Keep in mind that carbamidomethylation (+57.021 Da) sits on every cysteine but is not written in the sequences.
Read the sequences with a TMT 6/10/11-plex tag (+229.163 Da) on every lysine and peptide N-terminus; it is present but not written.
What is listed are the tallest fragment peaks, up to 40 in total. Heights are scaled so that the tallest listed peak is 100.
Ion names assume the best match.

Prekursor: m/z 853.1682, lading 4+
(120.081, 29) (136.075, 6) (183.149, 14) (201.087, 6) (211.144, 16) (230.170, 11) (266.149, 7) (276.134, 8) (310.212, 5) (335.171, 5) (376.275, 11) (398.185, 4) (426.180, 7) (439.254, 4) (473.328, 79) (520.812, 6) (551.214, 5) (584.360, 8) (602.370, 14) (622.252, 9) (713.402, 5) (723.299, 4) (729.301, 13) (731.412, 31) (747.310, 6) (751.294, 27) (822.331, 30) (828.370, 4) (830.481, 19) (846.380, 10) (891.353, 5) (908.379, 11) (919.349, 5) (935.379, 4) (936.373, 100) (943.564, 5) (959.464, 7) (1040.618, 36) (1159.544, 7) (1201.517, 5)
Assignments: -
Peptide: no reliable match

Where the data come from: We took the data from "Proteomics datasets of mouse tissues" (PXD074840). The specimen is from Mus musculus. Experimental condition: strain: C57BL/6N; sex: male and female mixed in TMT set. enzyme=trypsin. Fragment spectra were generated by HCD and measured on Orbitrap Exploris 240.